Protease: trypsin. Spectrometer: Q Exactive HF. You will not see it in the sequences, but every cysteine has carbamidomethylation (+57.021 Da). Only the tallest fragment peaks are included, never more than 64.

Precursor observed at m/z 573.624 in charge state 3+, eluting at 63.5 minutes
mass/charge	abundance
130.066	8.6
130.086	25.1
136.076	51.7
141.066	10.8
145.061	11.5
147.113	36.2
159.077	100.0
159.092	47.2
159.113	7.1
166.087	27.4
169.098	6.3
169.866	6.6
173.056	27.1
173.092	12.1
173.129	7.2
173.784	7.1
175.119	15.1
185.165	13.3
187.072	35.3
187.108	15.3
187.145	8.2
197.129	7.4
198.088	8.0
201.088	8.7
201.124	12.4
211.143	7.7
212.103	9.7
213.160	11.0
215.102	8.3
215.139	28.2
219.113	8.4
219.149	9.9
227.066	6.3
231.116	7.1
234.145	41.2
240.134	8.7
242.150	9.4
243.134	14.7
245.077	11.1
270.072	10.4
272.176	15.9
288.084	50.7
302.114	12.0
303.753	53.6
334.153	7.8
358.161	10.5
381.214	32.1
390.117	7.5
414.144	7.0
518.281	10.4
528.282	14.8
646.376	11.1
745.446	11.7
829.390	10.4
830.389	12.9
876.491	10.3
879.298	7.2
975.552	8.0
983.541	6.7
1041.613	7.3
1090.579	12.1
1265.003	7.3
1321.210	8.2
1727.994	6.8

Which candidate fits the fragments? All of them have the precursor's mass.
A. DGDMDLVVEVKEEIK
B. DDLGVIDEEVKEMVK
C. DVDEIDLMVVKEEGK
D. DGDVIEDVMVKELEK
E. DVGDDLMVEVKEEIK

Final answer: D, DGDVIEDVMVKELEK. b and y ions with a match: 6 for A, 1 for B, 2 for C, 9 for D and 5 for E.

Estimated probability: 99%
Peak assignments: b3 288.084 | y1 147.113 | b2 173.056 | y1-NH3 130.086 | y9 1090.579 | y6 745.446 | a2 145.061 | y5 646.376 | int IED 358.161 | b3-H2O 270.072 | y4 518.281 | y7 876.491 | y2-NH3++ 130.066 | y8 975.552